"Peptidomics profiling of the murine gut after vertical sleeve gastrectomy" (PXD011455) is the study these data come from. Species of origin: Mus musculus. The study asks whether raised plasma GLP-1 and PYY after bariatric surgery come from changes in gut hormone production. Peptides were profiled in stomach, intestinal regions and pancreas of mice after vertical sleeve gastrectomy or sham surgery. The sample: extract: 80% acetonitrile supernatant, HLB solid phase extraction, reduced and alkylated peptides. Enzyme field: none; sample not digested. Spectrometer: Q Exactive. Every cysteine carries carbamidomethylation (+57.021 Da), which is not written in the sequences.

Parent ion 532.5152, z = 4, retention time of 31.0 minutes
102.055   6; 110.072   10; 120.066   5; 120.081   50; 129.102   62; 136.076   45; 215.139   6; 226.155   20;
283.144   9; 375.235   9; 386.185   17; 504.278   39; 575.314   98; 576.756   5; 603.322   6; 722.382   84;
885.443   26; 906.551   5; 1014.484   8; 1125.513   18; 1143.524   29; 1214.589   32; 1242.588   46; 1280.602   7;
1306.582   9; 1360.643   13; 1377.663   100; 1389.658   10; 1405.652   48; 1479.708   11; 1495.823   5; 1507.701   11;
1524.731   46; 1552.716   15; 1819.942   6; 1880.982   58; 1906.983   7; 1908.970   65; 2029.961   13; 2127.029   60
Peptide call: PKCPKCDKEVYFAERVT
Confidence: 0.99
Modified residues: only the fixed ones
Molecular formula: C93H147N25O28S2
Share of listed intensity explained: 70%
Bond coverage: 11 of 16
Protein match: Cysteine-rich protein 1 (Crip1, P63254)
Taxon: Mus musculus
Assignments:
1377.663	a11
575.314	y5
722.382	y6
2127.029	precursor
120.081	Imm-F
1405.652	b11
1524.731	a12
1242.588	b10
136.076	Imm-Y
504.278	y4
1143.524	b9
885.443	y7
226.155	b2
1125.513	b9-H2O
386.185	b3
1552.716	b12
2029.961	y16
375.235	y3
1014.484	b8
102.055	y1-H2O
120.066	y1